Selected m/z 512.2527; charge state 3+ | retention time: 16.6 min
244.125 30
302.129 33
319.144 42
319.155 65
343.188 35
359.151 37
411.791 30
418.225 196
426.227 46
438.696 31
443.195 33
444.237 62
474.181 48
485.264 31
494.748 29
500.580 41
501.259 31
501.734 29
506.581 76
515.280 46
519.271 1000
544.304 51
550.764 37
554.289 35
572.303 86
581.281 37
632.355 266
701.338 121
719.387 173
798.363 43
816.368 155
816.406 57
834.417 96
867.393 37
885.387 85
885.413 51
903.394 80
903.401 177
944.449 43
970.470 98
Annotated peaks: y5 at 519.271, y6 at 632.355, y4 at 418.225, b9 at 903.401, y7 at 719.387, b8 at 816.368, b7 at 701.338, y8 at 834.417, b6 at 572.303, b9-H2O at 885.387, precursor-NH3^3 at 506.581, y3 at 319.155, b4 at 444.237, y8-H2O at 816.406, a6 at 544.304, b5 at 515.280, b4-H2O at 426.227, b8-H2O at 798.363, internal-TAGE at 359.151, b11-NH3^2 at 550.764, b3 at 343.188, b6-H2O at 554.289, y3-NH3 at 302.129, b9-H2O^2 at 443.195, y5-H2O at 501.259, b2 at 244.125, y10-H2O^2 at 501.734
Candidates:
- DKVTAGEDSITVDGK [0.99]
PTMs: none; Molecular formula: C63H107N17O27; Intensity explained: 84%; Backbone bonds with an ion: 11 of 14; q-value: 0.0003; Observed mass: 1533.736 Da; Residues the ladder does not order: D1-K2, D13-K15

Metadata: The digesting enzyme was trypsin.